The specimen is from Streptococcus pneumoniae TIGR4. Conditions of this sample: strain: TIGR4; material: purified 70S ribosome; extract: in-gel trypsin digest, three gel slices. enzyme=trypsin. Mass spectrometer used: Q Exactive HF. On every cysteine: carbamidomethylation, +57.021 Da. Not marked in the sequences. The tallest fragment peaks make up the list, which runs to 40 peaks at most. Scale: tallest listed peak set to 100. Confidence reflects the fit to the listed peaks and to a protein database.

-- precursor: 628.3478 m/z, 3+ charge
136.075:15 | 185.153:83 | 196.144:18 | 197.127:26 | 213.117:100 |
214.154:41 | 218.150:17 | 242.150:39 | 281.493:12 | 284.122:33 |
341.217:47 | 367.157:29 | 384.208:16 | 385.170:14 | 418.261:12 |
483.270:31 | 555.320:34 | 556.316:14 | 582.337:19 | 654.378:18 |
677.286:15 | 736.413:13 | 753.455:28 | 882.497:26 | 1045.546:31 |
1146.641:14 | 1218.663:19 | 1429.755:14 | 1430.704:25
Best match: VLQIPDATYEVVHSLAK
Match probability: 0.90
PTMs: none; Chemical formula: C86H139N21O26; Intensity explained: 34%; Bonds covered: 8 of 16; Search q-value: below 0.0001; Measured neutral mass: 1882.022 Da
Labelled peaks: [(218.150, "y2"), (418.261, "y4"), (555.320, "y5"), (654.378, "y6"), (753.455, "y7"), (882.497, "y8"), (1045.546, "y9"), (341.217, "b3"), (284.122, "internal PDA"), (385.170, "internal PDAT"), (136.075, "imm. Y")]